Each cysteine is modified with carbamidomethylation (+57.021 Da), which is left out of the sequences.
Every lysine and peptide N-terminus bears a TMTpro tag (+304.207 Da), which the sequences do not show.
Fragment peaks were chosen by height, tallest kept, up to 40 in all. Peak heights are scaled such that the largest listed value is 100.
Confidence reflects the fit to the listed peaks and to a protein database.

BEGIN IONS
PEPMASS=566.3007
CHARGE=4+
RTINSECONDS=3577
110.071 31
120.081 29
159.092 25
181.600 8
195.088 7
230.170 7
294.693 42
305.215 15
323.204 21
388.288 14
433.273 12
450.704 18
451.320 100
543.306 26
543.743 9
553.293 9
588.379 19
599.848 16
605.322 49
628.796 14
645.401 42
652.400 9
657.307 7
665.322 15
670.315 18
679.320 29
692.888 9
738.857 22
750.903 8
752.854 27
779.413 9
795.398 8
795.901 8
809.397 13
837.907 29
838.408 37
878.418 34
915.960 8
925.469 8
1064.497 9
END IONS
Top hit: no confident match
Neutral mass: 2261.174 Da

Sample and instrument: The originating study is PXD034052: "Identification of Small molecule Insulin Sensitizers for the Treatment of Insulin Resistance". Species sampled: Mus musculus. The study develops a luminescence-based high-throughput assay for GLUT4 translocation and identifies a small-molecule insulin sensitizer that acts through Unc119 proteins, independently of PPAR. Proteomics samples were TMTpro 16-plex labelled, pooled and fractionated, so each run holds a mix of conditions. The sample: multiplex: pooled TMTpro-16plex channels of mixed experimental conditions. Digestion protease: trypsin. These are HCD spectra acquired on Orbitrap Eclipse.